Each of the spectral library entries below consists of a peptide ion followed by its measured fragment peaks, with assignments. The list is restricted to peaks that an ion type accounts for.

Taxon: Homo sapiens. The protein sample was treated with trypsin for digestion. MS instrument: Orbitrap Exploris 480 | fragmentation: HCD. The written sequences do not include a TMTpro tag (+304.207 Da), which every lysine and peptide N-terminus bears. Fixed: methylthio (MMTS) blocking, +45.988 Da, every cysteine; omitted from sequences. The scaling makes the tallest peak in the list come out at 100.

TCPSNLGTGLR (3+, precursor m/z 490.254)
BEGIN PEAKS
112.087;8% (Imm-R-NH3)
158.093;19% (y(1)-NH3)
175.119;37% (y(1))
198.088;11% (internal GTG-H2O)
216.098;9% (internal GTG)
271.177;8% (y(2)-NH3)
305.215;62% (whole tag)
328.198;8% (y(3)-NH3)
345.225;14% (y(3))
378.268;11% (a(1))
406.262;98% (b(1))
446.273;20% (y(4))
485.284;9% (y(5)-H2O)
486.267;8% (y(5)-NH3)
503.294;94% (y(5))
527.264;17% (a(2))
537.249;14% (b(2)-H2O)
555.259;100% (b(2))
616.378;17% (y(6))
721.335;18% (b(4)-H2O)
730.423;13% (y(7))
739.346;14% (b(4))
800.427;10% (y(8)-NH3)
853.388;11% (b(5))
END PEAKS
Estimated probability: 99%